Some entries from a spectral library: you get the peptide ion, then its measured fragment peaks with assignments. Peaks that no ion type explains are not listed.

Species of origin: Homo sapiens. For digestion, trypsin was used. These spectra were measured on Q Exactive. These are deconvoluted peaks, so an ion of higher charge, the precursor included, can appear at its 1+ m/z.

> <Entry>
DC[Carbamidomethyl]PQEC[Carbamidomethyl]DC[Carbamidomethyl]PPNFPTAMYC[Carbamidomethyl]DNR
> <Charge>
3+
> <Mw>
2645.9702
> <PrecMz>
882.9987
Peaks
#1 (212.103,0.134) int. PN
#2 (226.118,0.295) int. PQ
#3 (248.070,0.067) a2
#4 (276.065,0.186) b2
#5 (289.162,0.271) y2
#6 (309.155,0.190) int. PPN
#7 (355.161,0.133) int. PQE
#8 (456.224,0.153) int. PPNF
#9 (564.233,0.283) y9++
#10 (630.218,0.178) b5
#11 (727.282,0.161) y5
#12 (783.333,0.073) y13-NH3++
#13 (790.251,0.091) b6
#14 (858.327,0.057) y6
#15 (929.361,0.172) y7
#16 (1030.407,0.185) y8
#17 (1127.461,1.000) y9
#18 (1274.525,0.154) y10
#19 (1582.677,0.454) y13
Est. probability: 99%

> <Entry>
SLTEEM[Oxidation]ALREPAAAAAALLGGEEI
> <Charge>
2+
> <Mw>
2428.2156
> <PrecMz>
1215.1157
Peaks
#1 (187.071,0.047) int. GE
#2 (214.119,0.076) int. AAA
#3 (228.134,0.046) int. LGG
#4 (231.097,0.024) int. TE
#5 (240.134,0.043) int. PAA
#6 (243.133,0.147) y2-H2O
#7 (244.093,0.101) int. GGE
#8 (256.166,0.035) int. AAL
#9 (259.091,0.082) int. EE
#10 (261.144,0.090) y2
#11 (285.156,0.041) int. AAAA
#12 (302.172,0.023) b3
#13 (311.171,0.082) int. PAAA
#14 (316.113,0.091) int. GEE
#15 (327.202,0.025) int. AAAL
#16 (357.175,0.121) int. LGGE
#17 (373.134,0.248) int. GGEE
#18 (382.207,0.033) int. PAAAA
#19 (453.243,0.034) int. PAAAAA
#20 (486.221,0.157) y5-H2O
#21 (504.231,0.084) y5
#22 (599.299,0.074) y6-H2O
#23 (617.313,0.212) y6
#24 (699.340,0.025) b13-H2O++
#25 (730.396,0.094) y7
#26 (734.855,0.126) b14-H2O++
#27 (770.376,0.141) b15-H2O++
#28 (801.430,0.038) y8
#29 (841.411,0.073) b17-H2O++
#30 (891.417,0.028) b8
#31 (1047.513,0.151) b9
#32 (1112.556,0.042) b10-CH4SO
#33 (1176.553,0.296) b10
#34 (1280.653,0.026) b12-CH4SO
#35 (1344.652,0.246) b12
#36 (1415.685,0.552) b13
#37 (1486.718,1.000) b14
#38 (1493.766,0.044) b15-CH4SO
#39 (1538.811,0.073) y16
#40 (1557.756,0.888) b15
#41 (1564.794,0.043) b16-CH4SO
#42 (1610.791,0.125) b16-H2O
#43 (1628.795,0.886) b16
#44 (1635.828,0.119) b17-CH4SO
#45 (1699.839,0.555) b17
#46 (1812.912,0.332) b18
#47 (1861.991,0.069) b19-CH4SO
#48 (1925.998,0.083) b19
Est. probability: 99%

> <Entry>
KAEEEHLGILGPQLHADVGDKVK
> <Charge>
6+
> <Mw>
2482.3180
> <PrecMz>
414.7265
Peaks
#1 (86.097,1.000) imm. L/I
#2 (88.039,0.017) imm. D
#3 (101.071,0.066) imm. Q
#4 (102.055,0.042) imm. E
#5 (110.071,0.417) imm. H
#6 (127.087,0.167) int. GP-CO
#7 (129.102,0.558) y1-H2O
#8 (130.086,0.135) y1-NH3
#9 (143.118,0.026) int. LG-CO
#10 (147.113,0.156) y1
#11 (155.081,0.055) int. GP
#12 (171.113,0.013) int. LG
#13 (183.112,0.019) b2-NH3
#14 (200.138,0.013) b2
#15 (226.117,0.096) int. PQ
#16 (246.180,0.039) y2
#17 (251.150,0.025) int. HL
#18 (265.154,0.047) y5-NH3++
#19 (283.140,0.054) int. GPQ
#20 (324.130,0.016) int. HAD
#21 (354.150,0.014) b6-NH3++
#22 (374.276,0.019) y3
#23 (437.214,0.018) int. EHLG
#24 (440.213,0.014) b4-H2O
#25 (546.325,0.041) y5
#26 (570.244,0.013) b5-NH3
#27 (587.265,0.025) b5
#28 (596.826,0.022) y11-NH3++
#29 (645.394,0.021) y6
#30 (724.326,0.284) b6
#31 (831.451,0.015) y8
#32 (837.407,0.055) b7
#33 (894.429,0.423) b8
#34 (968.517,0.077) y9
#35 (979.520,0.108) a9
#36 (1007.516,0.056) b9
Est. probability: 99%